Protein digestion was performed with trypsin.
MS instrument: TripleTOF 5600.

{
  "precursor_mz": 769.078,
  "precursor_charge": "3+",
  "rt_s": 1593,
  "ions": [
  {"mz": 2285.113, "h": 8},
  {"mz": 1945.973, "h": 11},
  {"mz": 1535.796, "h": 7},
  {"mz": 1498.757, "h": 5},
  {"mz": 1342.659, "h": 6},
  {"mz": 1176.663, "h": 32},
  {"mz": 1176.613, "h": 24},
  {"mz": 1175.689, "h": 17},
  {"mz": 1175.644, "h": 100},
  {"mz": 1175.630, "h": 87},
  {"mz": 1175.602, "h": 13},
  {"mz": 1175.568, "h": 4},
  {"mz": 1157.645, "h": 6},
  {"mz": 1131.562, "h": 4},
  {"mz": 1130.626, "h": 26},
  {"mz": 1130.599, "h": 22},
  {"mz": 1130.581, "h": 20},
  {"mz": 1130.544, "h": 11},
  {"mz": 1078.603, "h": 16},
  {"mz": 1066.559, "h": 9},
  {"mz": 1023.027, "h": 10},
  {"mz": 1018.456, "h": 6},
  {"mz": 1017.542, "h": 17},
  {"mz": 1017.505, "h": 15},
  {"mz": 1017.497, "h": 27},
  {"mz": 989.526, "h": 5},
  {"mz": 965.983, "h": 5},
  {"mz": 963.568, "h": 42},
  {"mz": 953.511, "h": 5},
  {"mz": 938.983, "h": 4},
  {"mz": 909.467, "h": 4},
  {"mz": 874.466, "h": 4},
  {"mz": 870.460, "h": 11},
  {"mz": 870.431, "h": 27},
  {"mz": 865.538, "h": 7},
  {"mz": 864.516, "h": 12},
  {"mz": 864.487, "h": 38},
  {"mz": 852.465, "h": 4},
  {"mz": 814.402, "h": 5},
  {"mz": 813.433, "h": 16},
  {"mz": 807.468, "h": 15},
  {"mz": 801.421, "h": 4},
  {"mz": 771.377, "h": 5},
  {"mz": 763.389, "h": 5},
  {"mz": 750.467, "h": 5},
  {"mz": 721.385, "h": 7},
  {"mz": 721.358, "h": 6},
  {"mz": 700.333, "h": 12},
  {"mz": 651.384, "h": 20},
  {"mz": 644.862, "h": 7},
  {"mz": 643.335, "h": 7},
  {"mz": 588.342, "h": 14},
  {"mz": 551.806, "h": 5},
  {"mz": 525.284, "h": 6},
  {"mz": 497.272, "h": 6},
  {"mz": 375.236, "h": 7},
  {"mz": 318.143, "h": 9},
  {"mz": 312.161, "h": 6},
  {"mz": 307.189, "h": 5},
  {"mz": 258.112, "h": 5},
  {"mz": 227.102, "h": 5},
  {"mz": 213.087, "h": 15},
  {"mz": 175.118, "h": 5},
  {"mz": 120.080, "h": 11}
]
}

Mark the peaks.
y1+	175.118
y3+	375.236
y5+	651.384
y7+	807.468
y8+	864.487
y9+	963.568
y10+	1078.603
y11+	1175.644
y12++	644.862
b3+	318.143
b7+	700.333
b8+	813.433
b9+	870.431
b10+	1017.505
b11+	1130.599
b13+	1342.659
b15+	1498.757
y11-H2O+	1157.645
b10-CH4SO+	953.511
internal PD	213.087
internal PE	227.102
imm F	120.080

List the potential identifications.
VAM[Oxidation]PEVGIGFIPDVGGVYLLSR
Est. probability: 99%